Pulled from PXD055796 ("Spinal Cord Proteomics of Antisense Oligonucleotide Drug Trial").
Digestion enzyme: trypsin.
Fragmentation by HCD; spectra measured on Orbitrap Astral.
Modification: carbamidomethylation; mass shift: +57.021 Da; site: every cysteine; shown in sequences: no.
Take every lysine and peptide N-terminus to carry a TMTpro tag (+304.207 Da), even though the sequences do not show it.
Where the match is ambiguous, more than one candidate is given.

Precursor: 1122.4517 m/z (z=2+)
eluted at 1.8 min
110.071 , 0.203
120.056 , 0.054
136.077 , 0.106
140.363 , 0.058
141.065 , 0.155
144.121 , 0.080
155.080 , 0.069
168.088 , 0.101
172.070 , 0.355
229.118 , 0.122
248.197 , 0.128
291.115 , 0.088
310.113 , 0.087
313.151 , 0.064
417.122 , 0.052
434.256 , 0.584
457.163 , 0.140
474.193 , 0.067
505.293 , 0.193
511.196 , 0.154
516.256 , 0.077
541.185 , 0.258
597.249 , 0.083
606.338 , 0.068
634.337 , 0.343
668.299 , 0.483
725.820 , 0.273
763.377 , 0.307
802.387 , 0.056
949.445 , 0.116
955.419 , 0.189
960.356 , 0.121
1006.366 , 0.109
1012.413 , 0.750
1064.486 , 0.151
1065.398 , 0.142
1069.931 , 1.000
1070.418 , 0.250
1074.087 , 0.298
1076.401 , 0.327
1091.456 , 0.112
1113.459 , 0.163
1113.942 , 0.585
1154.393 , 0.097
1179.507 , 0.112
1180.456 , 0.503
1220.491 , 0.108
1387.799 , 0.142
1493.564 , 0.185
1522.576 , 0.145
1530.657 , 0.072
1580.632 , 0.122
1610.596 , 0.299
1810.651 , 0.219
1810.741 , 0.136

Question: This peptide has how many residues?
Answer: A total of 18 residues.

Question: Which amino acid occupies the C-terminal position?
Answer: S = serine.

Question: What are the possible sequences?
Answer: EAEEGEDDRDSANGEDDS [0.99]

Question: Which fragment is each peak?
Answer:
* 1065.398 = y10
* 1180.456 = y11
* 1610.596 = y15
* 1810.651 = y17
* 434.256 = b1
* 505.293 = b2
* 634.337 = b3
* 763.377 = b4
* 949.445 = b6
* 1064.486 = b7
* 1179.507 = b8
* 668.299 = b9²⁺
* 725.820 = b10²⁺
* 1012.413 = b16²⁺
* 1069.931 = b17²⁺
* 802.387 = b5-H2O
* 606.338 = a3
* 1113.459 = p-H2O²⁺
* 1113.942 = p-NH3²⁺
* 172.070 = internal NG
* 417.122 = internal GEDD
* 474.193 = internal DRDS

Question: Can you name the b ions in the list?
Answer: b1, b2, b3, b4, b6, b7, b8, b9, b10, b16 and b17.

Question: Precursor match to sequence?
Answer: The m/z should be 1122.4526 in theory, so the error is -0.8 ppm.

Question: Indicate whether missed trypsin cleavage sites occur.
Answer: 1; cleavage was missed after R9.